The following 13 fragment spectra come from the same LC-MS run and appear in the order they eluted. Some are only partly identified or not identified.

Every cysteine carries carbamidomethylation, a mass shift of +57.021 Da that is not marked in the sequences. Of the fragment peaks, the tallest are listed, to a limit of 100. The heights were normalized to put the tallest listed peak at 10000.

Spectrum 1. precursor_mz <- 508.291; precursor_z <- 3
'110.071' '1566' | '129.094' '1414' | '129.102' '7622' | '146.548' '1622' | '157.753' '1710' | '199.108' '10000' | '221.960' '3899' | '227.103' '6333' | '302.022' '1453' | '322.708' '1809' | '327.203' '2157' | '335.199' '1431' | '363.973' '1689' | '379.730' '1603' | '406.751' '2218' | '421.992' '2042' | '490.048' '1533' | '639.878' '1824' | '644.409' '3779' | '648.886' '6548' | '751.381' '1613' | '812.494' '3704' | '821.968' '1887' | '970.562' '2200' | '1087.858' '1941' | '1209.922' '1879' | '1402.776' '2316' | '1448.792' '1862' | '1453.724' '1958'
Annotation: y(6) 644.409, y(6)^2 322.708, y(8) +PA 812.494, y(8)^2 406.751, y(10) +SA 970.562, y(13)^2 +PTK 648.886, b(2) +PE 227.103, y(1)-H2O 129.102, y(13)-H2O^2 639.878, a(2) 199.108, int PTK 327.203
Top candidate: PEPTKSAPAPKKGSK (confidence 0.90)
Modified residues: none; Theoretical neutral mass: 1521.8515 Da; Matched intensity: 59%; Protein match: Histone H2B type 1-D (H2BC5, P58876); Position in protein: 2-16; Neutral mass: 1521.851 Da

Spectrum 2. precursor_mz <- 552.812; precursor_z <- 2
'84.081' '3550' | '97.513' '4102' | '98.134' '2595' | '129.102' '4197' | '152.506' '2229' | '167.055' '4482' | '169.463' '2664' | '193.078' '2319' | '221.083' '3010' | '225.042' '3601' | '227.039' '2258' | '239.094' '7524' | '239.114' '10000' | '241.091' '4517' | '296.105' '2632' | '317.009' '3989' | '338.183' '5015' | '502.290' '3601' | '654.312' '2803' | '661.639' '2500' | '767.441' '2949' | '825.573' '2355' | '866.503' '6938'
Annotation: y(7) 767.441, y(8) +V 866.503, y(9)^2 +H 502.290, b(2) +TH 239.114, b(3) +V 338.183, y(1)-H2O 129.102, immonium K-NH3 84.081
Top candidate: THVGSYKGKK (confidence 0.90)
Modified residues: none; Theoretical neutral mass: 1103.6087 Da; Matched intensity: 40%; Protein match: G-rich sequence factor 1 (GRSF1, Q12849); Position in protein: 331-340; Neutral mass: 1103.609 Da

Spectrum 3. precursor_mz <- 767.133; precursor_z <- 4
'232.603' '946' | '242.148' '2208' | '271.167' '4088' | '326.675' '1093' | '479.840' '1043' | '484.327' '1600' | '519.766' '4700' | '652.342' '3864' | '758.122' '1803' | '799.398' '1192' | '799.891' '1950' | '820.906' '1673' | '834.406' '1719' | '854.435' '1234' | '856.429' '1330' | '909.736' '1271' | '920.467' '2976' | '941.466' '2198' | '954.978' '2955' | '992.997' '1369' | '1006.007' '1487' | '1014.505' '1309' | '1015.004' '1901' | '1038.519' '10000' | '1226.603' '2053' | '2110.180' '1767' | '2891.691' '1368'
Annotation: y(6) 652.342, y(6)^2 326.675, y(8) +TT 854.435, y(9) +S 941.466, y(10) +P 1038.519, y(10)^2 519.766, y(12) +ST 1226.603, b(2) +LQ 242.148, b(15)^2 820.906, b(16)^2 +A 856.429, b(17)^2 +Q 920.467, b(19)^2 +ST 1014.505, b(18)-H2O^2 954.978, b(19)-NH3^2 1006.007, b(19)^2 M+1 1015.004
Top candidate: LQSGEVTKEERQPASAQSTPSTTPHSSPK (confidence 0.90)
Modified residues: none; Theoretical neutral mass: 3064.5061 Da; Matched intensity: 67%; Protein match: Putative monooxygenase p33MONOX (KIAA1191, Q96A73); Position in protein: 157-185; Neutral mass: 3064.503 Da

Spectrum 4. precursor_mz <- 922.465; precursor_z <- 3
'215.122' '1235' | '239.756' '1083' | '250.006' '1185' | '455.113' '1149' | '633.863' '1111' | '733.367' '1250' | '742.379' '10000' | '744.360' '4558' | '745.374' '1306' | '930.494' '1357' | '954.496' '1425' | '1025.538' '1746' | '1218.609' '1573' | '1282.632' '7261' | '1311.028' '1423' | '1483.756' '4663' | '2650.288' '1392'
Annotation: y(8) 930.494, y(12) 1218.609, y(15) +PPA 1483.756, y(15)^2 742.379, b(7) 744.360, b(9) +PL 954.496, b(10) +A 1025.538, b(12) +QE 1282.632, y(6)-NH3 745.374, y(15)-H2O^2 733.367
Top candidate: RATASEQPLAQEPPASGGSPATTKEQR (confidence 0.60); alternatively other (confidence 0.40)
Neutral mass: 2764.373 Da

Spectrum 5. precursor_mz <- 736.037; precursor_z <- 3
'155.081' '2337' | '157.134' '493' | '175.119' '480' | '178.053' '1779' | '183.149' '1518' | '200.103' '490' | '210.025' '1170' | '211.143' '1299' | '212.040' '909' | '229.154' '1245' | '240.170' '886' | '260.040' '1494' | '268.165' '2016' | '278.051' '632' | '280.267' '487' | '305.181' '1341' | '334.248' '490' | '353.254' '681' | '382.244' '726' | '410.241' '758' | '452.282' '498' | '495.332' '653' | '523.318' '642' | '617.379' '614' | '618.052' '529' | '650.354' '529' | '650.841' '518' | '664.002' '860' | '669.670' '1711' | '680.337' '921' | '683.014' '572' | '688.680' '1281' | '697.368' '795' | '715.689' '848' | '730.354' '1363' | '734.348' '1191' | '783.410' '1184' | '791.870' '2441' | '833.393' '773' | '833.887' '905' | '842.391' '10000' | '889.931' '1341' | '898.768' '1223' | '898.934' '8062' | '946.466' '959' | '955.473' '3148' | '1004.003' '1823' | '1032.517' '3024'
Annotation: y(3) +TGK 305.181, y(6) +SCK 680.337, y(12)^2 734.348, y(13)^2 +D 791.870, y(14)^2 +T 842.391, y(15)^2 +L 898.934, y(16)^2 +L 955.473, y(17)^2 +P 1004.003, y(17)^3 669.670, y(18)^2 +G 1032.517, y(18)^3 688.680, b(3) +AAG 200.103, b(5) +PL 410.241, b(6) +L 523.318, y(14)-H2O^2 833.393, y(14)-NH3^2 833.887, y(15)-H2O^2 889.931, y(16)-H2O^2 946.466, a(5) 382.244, a(6) 495.332, precursor-NH3^3 730.354, int GP 155.081, int PL-CO 183.149, int PL 211.143, int GPL 268.165
Top candidate: AAGPLLTDECRTLQSCKTGK (confidence 0.90)
Modified residues: only the fixed ones; Theoretical neutral mass: 2205.0882 Da; Matched intensity: 73%; Protein match: ADP-ribose glycohydrolase MACROD1 (MACROD1, Q9BQ69); Position in protein: 190-209; Neutral mass: 2205.089 Da

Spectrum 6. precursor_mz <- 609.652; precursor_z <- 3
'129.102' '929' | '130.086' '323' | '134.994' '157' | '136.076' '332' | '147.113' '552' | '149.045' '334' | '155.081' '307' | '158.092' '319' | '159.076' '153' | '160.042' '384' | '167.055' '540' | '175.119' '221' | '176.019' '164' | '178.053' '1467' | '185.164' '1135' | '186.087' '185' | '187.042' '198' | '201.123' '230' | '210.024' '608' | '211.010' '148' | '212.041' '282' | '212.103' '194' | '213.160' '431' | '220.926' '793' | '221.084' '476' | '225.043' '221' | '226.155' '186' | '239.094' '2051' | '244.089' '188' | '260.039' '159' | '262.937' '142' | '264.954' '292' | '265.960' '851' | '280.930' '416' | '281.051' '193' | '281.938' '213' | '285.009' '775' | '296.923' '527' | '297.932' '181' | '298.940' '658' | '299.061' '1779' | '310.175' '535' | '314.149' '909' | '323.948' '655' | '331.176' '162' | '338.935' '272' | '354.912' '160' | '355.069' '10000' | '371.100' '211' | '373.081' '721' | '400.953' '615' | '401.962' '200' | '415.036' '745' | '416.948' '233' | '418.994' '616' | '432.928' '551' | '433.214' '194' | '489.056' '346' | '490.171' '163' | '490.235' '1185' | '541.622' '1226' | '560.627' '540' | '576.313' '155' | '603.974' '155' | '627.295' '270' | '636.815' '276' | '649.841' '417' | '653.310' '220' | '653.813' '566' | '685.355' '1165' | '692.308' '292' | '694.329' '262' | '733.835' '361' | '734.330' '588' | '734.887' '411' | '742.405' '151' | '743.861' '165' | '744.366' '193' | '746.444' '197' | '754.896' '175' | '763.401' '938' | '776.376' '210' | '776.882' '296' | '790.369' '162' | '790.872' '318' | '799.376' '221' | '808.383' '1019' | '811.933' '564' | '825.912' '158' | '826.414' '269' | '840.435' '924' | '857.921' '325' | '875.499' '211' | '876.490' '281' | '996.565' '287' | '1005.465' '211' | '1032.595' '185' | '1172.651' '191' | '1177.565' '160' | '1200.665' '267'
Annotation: y(1) +R 175.119, y(5) 433.214, y(6) +G 490.235, y(7) +H 627.295, y(7)^2 314.149, y(12)^2 576.313, y(13)^2 +F 649.841, y(14)^2 +A 685.355, y(15)^2 +V 734.887, y(16)^2 +G 763.401, y(17)^2 +P 811.933, y(17)^3 541.622, y(18)^2 +G 840.435, y(18)^3 560.627, b(12) 1200.665, y(1)-NH3 158.092, y(16)-NH3^2 754.896, a(12) 1172.651, precursor-NH3^3 603.974
Top candidate: FGPGVAFRAPSIHGGSGGR (confidence 0.99)
Modified residues: none; Theoretical neutral mass: 1825.9336 Da; Matched intensity: 19%; Protein match: Keratin, type I cytoskeletal 19 (KRT19, P08727); Position in protein: 25-43; Neutral mass: 1825.934 Da

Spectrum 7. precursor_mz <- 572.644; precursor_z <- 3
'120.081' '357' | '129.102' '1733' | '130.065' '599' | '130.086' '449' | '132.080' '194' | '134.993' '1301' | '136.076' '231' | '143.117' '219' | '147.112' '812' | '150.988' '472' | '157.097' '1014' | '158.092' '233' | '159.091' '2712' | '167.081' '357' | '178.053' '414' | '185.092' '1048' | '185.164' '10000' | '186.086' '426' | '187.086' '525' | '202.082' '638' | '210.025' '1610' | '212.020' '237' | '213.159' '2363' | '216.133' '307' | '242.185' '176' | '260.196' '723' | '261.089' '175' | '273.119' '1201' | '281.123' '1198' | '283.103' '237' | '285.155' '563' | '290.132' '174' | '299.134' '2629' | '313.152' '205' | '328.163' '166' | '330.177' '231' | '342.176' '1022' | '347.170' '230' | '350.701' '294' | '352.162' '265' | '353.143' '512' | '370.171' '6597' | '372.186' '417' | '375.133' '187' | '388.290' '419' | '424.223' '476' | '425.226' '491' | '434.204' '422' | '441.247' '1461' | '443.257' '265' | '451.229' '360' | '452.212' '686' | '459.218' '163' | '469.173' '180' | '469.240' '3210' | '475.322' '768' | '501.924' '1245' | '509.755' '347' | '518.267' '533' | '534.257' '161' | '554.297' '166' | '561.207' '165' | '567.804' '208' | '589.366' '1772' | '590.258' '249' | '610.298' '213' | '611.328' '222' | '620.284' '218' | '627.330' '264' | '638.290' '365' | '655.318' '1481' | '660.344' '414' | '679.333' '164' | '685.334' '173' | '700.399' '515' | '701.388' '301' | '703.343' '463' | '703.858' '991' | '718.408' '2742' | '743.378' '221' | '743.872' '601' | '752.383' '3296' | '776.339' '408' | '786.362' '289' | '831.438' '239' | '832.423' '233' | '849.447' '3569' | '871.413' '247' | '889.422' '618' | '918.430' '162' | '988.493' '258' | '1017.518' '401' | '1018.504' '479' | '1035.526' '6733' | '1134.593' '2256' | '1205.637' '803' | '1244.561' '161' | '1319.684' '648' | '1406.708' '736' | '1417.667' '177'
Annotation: y(1) +K 147.112, y(2) +L 260.196, y(3) +K 388.290, y(4) +S 475.322, y(5) +N 589.366, y(6) +E 718.408, y(7) +M 849.447, y(7)^2 425.226, y(8) +W 1035.526, y(8)^2 518.267, y(9) +V 1134.593, y(9)^2 567.804, y(10) +A 1205.637, y(11) +N 1319.684, y(11)^2 660.344, y(12) +S 1406.708, y(12)^2 703.858, y(13)^2 +P 752.383, y(13)^3 501.924, b(2) +VL 213.159, y(1)-H2O 129.102, y(1)-NH3 130.086, y(2)-H2O 242.185, y(6)-H2O 700.399, y(6)-H2O^2 350.701, y(7)-H2O 831.438, y(7)-NH3 832.423, y(8)-H2O 1017.518, y(8)-NH3 1018.504, y(8)-NH3^2 509.755, y(13)-H2O^2 743.378, y(13)-NH3^2 743.872, a(2) 185.164, int PS-CO 157.097, int NA-CO 158.092, int PS-H2O 167.081, int PS 185.092, int NA 186.086, int SN 202.082, int SK 216.133, int ME 261.089, int SNA 273.119, int PSN-H2O 281.123, int NAV 285.155, int PSN 299.134, int NSK 330.177, int PSNA 370.171, int SNAV 372.186, int MEN 375.133, int NSKL 443.257, int ENSK 459.218, int PSNAV 469.240, int WMEN 561.207, int PSNAVW 655.318, immonium W 159.091
Top candidate: VLPSNAVWMENSKLK (confidence 0.99)
Modified residues: none; Theoretical neutral mass: 1714.9076 Da; Matched intensity: 80%; Protein match: Acyl-coenzyme A thioesterase 9, mitochondrial (ACOT9, Q9Y305); Position in protein: 280-294; Neutral mass: 1714.910 Da

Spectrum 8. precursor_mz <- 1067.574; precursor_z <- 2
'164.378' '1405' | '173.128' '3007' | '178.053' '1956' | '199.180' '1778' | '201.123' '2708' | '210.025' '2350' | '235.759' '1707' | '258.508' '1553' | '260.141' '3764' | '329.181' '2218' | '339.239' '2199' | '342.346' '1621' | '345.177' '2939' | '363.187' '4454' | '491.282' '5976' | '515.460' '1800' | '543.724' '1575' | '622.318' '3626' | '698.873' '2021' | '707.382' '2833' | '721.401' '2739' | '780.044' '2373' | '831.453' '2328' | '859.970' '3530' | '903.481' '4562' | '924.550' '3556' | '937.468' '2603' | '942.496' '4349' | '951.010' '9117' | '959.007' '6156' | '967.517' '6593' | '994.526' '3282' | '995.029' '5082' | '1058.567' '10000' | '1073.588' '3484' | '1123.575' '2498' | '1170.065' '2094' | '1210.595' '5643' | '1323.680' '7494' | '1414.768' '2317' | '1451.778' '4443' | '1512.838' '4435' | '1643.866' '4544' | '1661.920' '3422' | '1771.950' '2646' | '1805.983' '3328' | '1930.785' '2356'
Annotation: y(3) +ESK 363.187, y(4) +K 491.282, y(5) +M 622.318, y(6) +V 721.401, y(8) +SE 937.468, y(10) +SV 1123.575, y(11) +S 1210.595, y(12) +I 1323.680, y(13) +K 1451.778, y(15) +PL 1661.920, y(15)^2 831.453, y(16)^2 +G 859.970, y(17) +S 1805.983, y(17)^2 903.481, y(18)^2 +Q 967.517, b(2) +SI 201.123, b(3) +Q 329.181, b(9) 924.550, b(14)^2 707.382, b(15) +V 1512.838, b(16) +M 1643.866, b(17) +K 1771.950, b(18)^2 +E 951.010, b(19)^2 +S 994.526, y(3)-H2O 345.177, y(18)-NH3^2 959.007, b(14)-NH3^2 698.873, b(18)-NH3^2 942.496, a(2) 173.128, precursor-H2O^2 1058.567, int MK 260.141, int PLK 339.239, b(19)^2 M+1 995.029
Top candidate: SIQSGPLKISSVSEVMKESK (confidence 0.99)
Modified residues: none; Theoretical neutral mass: 2133.1351 Da; Matched intensity: 83%; Protein match: MICOS complex subunit MIC60 (IMMT, Q16891); Position in protein: 103-122; Neutral mass: 2133.133 Da

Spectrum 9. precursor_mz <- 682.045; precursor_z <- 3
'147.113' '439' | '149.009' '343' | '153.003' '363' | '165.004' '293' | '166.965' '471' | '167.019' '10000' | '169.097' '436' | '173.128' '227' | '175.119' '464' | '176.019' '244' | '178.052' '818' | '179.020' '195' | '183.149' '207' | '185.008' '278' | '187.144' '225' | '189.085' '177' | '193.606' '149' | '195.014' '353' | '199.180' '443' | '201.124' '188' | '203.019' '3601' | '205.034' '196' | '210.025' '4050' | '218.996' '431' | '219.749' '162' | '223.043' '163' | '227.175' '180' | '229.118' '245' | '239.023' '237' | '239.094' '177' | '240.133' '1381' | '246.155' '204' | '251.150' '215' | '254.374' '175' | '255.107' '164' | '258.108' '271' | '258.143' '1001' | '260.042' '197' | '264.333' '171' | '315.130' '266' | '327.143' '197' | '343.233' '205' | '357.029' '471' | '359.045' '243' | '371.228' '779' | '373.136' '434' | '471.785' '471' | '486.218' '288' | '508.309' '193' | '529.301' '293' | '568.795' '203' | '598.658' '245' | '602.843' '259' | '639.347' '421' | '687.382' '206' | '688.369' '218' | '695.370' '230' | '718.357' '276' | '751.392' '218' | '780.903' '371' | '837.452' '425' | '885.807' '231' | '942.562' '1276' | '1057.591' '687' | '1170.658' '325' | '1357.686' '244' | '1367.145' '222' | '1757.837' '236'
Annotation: y(1) +K 147.113, y(9) 942.562, y(9)^2 471.785, y(10) +D 1057.591, y(10)^2 529.301, y(15)^2 780.903, y(16)^2 +I 837.452, b(3) +GSL 258.143, b(4) +L 371.228, y(2)-NH3 201.124, b(3)-H2O 240.133, a(4) 343.233
Top candidate: GSLLIDSSTIDPAVSKELAK (confidence 0.90)
Modified residues: none; Theoretical neutral mass: 2043.1100 Da; Matched intensity: 19%; Protein match: 3-hydroxyisobutyrate dehydrogenase, mitochondrial (HIBADH, P31937); Position in protein: 126-145; Neutral mass: 2043.113 Da

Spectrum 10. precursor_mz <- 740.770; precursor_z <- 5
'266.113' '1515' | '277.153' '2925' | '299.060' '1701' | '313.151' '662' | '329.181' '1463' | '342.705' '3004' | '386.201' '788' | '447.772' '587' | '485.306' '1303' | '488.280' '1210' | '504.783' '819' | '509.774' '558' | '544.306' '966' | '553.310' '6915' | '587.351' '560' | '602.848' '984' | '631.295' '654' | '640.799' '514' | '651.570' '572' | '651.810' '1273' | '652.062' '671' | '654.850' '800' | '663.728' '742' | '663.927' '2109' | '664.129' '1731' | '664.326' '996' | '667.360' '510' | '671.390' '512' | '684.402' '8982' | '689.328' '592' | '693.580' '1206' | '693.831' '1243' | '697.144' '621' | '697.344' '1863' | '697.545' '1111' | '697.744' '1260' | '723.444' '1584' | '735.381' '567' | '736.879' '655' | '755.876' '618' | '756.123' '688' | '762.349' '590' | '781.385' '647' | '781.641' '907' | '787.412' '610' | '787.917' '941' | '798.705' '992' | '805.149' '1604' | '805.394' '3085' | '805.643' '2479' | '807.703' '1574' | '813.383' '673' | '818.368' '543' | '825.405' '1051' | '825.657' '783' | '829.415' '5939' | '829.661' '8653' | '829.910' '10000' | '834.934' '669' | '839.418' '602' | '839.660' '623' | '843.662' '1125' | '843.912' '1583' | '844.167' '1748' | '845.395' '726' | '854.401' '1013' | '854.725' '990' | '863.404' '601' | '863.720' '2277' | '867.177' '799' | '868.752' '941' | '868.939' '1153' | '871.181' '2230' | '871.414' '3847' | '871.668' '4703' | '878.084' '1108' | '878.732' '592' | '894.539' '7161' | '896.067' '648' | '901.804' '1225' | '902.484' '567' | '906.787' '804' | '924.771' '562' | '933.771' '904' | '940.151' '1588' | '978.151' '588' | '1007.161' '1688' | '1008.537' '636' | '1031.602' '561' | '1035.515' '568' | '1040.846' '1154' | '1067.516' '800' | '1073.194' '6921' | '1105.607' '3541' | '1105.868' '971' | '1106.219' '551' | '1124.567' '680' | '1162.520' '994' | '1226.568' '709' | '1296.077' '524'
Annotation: y(4) 488.280, y(5) +V 587.351, y(6) +P 684.402, y(6)^2 342.705, y(8) +PL 894.539, y(8)^2 447.772, y(9) +H 1031.602, y(11)^2 +NY 654.850, y(14)^2 +GAH 787.412, y(15)^2 +Y 868.939, y(24)^3 978.151, y(25)^3 +S 1007.161, y(26)^3 +T 1040.846, y(27)^3 +P 1073.194, y(29)^3 +GP 1124.567, b(3) +TVQ 329.181, b(4) +G 386.201, b(7)-NH3 664.326, y(14)^2 M+1 787.917
Top candidate: TVQGPPTSDDIFEREYKYGAHNYHPLPVALER (confidence 0.90)
Modified residues: none; Theoretical neutral mass: 3698.8118 Da; Matched intensity: 25%; Protein match: Ornithine aminotransferase, mitochondrial (OAT, P04181); Position in protein: 33-64; Neutral mass: 3698.814 Da

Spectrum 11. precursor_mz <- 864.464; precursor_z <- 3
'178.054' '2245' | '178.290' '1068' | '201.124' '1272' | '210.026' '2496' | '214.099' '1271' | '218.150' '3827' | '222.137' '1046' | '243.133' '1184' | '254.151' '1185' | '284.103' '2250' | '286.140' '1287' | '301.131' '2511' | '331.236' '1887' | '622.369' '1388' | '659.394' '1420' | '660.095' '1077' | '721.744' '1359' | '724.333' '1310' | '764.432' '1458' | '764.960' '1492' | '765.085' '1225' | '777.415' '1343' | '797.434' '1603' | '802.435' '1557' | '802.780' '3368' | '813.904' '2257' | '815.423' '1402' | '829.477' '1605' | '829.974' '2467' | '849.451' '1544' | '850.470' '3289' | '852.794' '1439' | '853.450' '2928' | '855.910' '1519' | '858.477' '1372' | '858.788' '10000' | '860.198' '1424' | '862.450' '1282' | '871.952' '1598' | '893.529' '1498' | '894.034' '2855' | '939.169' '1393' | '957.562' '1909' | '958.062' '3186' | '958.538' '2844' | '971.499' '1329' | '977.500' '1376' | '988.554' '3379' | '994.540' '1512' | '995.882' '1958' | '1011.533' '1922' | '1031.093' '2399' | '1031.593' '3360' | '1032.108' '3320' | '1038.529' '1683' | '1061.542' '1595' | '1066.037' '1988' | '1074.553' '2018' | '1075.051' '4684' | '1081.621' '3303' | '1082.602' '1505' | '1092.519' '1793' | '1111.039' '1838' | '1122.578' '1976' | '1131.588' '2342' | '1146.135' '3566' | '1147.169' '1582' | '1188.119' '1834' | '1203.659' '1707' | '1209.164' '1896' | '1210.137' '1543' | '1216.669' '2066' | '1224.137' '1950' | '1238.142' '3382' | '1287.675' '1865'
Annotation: y(2) +AK 218.150, y(3) +L 331.236, y(14)^2 764.960, y(15)^2 +E 829.477, y(16)^2 +K 893.529, y(17)^2 +Q 957.562, y(18)^2 +F 1031.093, y(19)^2 +T 1081.621, y(20)^2 +E 1146.135, y(20)^3 764.432, b(2) +WN 301.131, b(18)^2 1074.553, y(2)-NH3 201.124, b(2)-NH3 284.103, b(18)-NH3^2 1066.037, b(19)-NH3^2 1122.578, precursor-H2O^3 858.477, precursor-NH3^3 858.788, y(15)^2 M+1 829.974, y(16)^2 M+1 894.034, y(17)^2 M+1 958.062, y(18)^2 M+1 1031.593, b(18)^2 M+1 1075.051
Top candidate: WNETFQKEVIGSRLETTQLLAK (confidence 0.90)
Modified residues: none; Theoretical neutral mass: 2590.3755 Da; Matched intensity: 40%; Protein match: Epimerase family protein SDR39U1 (SDR39U1, Q9NRG7); Position in protein: 70-91; Neutral mass: 2590.370 Da

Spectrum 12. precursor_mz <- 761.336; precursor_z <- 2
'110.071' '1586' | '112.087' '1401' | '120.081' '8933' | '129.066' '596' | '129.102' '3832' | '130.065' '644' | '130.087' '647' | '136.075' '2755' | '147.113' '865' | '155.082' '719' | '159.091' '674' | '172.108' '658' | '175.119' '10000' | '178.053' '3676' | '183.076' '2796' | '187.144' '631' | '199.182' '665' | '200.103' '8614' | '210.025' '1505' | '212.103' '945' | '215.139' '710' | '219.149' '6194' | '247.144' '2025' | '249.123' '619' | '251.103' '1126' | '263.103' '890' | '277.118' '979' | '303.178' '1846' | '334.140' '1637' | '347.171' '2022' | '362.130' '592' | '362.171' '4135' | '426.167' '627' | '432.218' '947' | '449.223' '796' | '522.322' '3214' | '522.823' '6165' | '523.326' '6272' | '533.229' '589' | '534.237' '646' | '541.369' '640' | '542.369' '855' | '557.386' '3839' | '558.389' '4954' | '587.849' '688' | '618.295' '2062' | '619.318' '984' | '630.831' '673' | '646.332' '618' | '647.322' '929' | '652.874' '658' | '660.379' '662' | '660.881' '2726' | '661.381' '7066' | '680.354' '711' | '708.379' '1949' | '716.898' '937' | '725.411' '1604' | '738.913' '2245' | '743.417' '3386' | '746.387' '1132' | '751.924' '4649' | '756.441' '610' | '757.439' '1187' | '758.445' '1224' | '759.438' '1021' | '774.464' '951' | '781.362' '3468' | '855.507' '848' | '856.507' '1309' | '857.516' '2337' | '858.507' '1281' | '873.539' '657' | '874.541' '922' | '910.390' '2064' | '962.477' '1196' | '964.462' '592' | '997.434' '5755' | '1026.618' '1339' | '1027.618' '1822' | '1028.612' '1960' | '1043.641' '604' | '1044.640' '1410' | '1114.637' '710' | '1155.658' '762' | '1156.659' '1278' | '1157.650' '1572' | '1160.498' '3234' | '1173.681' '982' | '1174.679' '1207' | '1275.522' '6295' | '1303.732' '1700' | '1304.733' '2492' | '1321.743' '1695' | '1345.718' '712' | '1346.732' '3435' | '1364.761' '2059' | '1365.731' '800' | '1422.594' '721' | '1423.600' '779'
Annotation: y(1) +R 175.119, y(3) +GA 303.178, y(4) +E 432.218, y(5) +W 618.295, y(6) +Y 781.362, y(8) +SE 997.434, y(9) +Y 1160.498, y(10) +D 1275.522, y(11) +F 1422.594, b(2) +VF 247.144, b(3) +D 362.171, a(2) 219.149, int FDY 426.167, immonium R-NH3 112.087, immonium F 120.081, immonium Y 136.075, immonium W 159.091, y(11) M+1 1423.600
Top candidate: VFDYSEYWEGAR (confidence 0.99)
Modified residues: none; Theoretical neutral mass: 1520.6572 Da; Matched intensity: 31%; Neutral mass: 1520.657 Da

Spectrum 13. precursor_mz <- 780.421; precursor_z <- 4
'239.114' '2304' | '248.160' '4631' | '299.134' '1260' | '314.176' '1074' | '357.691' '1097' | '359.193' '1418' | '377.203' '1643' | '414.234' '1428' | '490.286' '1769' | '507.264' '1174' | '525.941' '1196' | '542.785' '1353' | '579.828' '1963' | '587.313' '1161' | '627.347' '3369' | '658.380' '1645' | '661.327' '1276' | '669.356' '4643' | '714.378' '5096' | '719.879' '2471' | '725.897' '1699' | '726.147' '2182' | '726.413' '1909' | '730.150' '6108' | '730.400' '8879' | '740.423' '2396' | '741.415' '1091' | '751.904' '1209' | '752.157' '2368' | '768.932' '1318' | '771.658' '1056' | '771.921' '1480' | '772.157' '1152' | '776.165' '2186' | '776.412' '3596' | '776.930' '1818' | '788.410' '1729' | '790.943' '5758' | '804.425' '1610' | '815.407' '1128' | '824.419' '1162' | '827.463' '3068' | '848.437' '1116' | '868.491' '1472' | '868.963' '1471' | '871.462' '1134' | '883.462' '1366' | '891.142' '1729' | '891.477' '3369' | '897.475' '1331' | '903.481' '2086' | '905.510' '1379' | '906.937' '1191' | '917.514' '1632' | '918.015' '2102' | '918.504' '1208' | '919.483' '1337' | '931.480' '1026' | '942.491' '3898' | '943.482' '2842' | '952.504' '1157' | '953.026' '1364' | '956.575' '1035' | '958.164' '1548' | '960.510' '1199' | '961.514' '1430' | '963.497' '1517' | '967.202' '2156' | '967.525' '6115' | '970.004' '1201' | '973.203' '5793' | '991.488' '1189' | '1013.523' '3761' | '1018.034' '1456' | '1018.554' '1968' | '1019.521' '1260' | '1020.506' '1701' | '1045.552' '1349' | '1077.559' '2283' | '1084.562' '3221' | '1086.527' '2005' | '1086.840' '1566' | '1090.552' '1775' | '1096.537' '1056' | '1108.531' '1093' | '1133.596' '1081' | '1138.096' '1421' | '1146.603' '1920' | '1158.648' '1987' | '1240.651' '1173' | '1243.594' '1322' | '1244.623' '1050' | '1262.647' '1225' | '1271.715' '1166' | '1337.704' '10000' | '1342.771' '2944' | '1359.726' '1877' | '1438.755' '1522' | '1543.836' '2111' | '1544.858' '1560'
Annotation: y(2) +TK 248.160, y(3) +E 377.203, y(4) +I 490.286, y(5) +H 627.347, y(5)^2 314.176, y(6) +S 714.378, y(6)^2 357.691, y(7) +L 827.463, y(7)^2 414.234, y(8) +D 942.491, y(9) +A 1013.523, y(9)^2 507.264, y(10) +A 1084.562, y(10)^2 542.785, y(12) +GV 1240.651, y(13) +P 1337.704, y(13)^2 669.356, y(14) +T 1438.755, y(14)^2 719.879, y(15)^2 +H 788.410, y(15)^3 525.941, y(17)^3 +IA 587.313, y(19)^2 +YD 1019.521, y(27)^3 973.203, y(27)^4 730.150, y(28)^4 +S 751.904, b(3) +NSP 299.134, b(12) 1359.726, b(14) +IA 1543.836, b(16)^2 +HT 891.477, b(22)^2 1146.603, y(3)-H2O 359.193, y(16)-NH3^2 815.407, y(17)-H2O^2 871.462, b(22)-NH3^2 1138.096, precursor-NH3^4 776.165, int HT 239.114, y(27)^4 M+1 730.400, y(28)^4 M+1 752.157, precursor-NH3^4 M+1 776.412
Top candidate: NSPLVSRLTLYDIAHTPGVAADLSHIETK (confidence 0.99)
Modified residues: none; Theoretical neutral mass: 3117.6459 Da; Matched intensity: 52%; Protein match: Malate dehydrogenase, mitochondrial (MDH2, P40926); Position in protein: 46-74; Neutral mass: 3117.655 Da

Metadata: The study's record names Homo sapiens and Mus musculus. Digestion: trypsin. For these measurements the instrument was Q Exactive.